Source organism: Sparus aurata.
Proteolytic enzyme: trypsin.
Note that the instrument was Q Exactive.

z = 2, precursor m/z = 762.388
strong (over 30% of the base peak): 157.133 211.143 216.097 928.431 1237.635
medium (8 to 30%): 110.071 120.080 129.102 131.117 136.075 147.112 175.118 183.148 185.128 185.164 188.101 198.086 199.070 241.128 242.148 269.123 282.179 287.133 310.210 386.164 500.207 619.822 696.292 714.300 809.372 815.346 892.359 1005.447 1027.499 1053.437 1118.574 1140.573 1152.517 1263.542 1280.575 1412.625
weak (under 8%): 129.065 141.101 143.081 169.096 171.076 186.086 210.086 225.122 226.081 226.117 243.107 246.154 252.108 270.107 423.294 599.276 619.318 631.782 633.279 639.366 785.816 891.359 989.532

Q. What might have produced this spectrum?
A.
#1 NTAPLVITDVNHET, probability 99%

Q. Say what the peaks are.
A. 216.10 is b2 | 1237.64 is y11 | 211.14 is internal PL | 928.43 is y8 | 198.09 is b2-H2O | 1027.50 is y9 | 815.35 is y7 | 183.15 is internal PL-CO | 310.21 is internal PLV | 269.12 is b3-H2O | 287.13 is b3 | 199.07 is b2-NH3 | 110.07 is imm(H) | 500.21 is y4 | 188.10 is a2 | 386.16 is y3 | 696.29 is y6-H2O | 714.30 is y6 | 282.18 is internal APL | 619.82 is y11++ isotope | 1140.57 is y10 | 619.32 is y11++ | 270.11 is b3-NH3 | 141.10 is internal AP-CO | 169.10 is internal AP | 599.28 is y5 | 639.37 is internal PLVITD | 423.29 is internal PLVI | 252.11 is internal NH

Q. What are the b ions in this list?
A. b2 and b3.

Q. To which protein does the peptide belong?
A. E3 ubiquitin-protein ligase TRIM39-like (LOC115589113, A0A671VTT3), residues 533 to 546.

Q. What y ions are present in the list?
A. y3, y4, y5, y6, y7, y8, y9, y10 and y11.